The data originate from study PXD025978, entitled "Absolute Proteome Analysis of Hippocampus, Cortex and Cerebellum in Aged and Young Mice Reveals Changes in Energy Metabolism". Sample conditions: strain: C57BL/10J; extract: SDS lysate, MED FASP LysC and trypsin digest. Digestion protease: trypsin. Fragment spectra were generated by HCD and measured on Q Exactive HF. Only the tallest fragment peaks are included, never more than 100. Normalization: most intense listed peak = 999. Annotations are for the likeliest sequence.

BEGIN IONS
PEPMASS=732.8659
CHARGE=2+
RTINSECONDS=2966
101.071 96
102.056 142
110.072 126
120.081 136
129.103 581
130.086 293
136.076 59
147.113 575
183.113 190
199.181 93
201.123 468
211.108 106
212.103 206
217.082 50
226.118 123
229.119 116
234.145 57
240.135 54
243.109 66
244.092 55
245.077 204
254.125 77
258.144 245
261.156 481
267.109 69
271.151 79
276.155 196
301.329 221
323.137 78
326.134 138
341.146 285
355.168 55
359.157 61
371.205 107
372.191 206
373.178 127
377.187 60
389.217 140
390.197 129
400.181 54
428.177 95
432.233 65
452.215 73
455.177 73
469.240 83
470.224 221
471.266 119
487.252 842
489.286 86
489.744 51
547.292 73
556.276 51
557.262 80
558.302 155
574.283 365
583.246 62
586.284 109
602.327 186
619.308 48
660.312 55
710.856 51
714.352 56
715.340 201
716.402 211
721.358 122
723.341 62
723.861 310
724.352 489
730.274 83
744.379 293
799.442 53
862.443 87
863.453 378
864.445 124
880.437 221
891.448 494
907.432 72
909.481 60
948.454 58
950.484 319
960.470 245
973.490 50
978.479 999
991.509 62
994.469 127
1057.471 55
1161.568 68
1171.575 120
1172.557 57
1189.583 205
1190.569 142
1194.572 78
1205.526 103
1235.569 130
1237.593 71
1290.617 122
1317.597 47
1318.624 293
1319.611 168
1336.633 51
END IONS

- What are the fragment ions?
  * 147.113 = y1 +K
* 276.155 = y2 +E
* 390.197 = y3 +N
* 487.252 = y4 +P
* 574.283 = y5 +S
* 721.358 = y6 +F
* 907.432 = y7 +W
* 994.469 = y8 +S
* 1194.572 = y10 +TV
* 271.151 = b2 +NR
* 471.266 = b4 +TV
* 558.302 = b5 +S
* 744.379 = b6 +W
* 891.448 = b7 +F
* 978.479 = b8 +S
* 489.744 = b8++
* 1189.583 = b10 +PN
* 1318.624 = b11 +E
* 129.103 = y1-H2O
* 130.086 = y1-NH3
* 258.144 = y2-H2O
* 372.191 = y3-H2O
* 469.240 = y4-H2O
* 470.224 = y4-NH3
* 556.276 = y5-H2O
* 557.262 = y5-NH3
* 254.125 = b2-NH3
* 355.168 = b3-NH3
* 960.470 = b8-H2O
* 1171.575 = b10-H2O
* 1172.557 = b10-NH3
* 586.284 = b10-H2O++
* 863.453 = a7
* 950.484 = a8
* 1290.617 = a11
* 723.861 = parent-H2O++
* 724.352 = parent-NH3++
* 183.113 = internal TV-H2O
* 201.123 = internal TV
* 212.103 = internal PN
* 244.092 = internal NE
* 323.137 = internal PNE-H2O
* 341.146 = internal PNE
* 428.177 = internal SPNE
* 102.056 = imm(E)
* 120.081 = imm(F)

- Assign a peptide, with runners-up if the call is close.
  NRTVSWFSPNEK (high)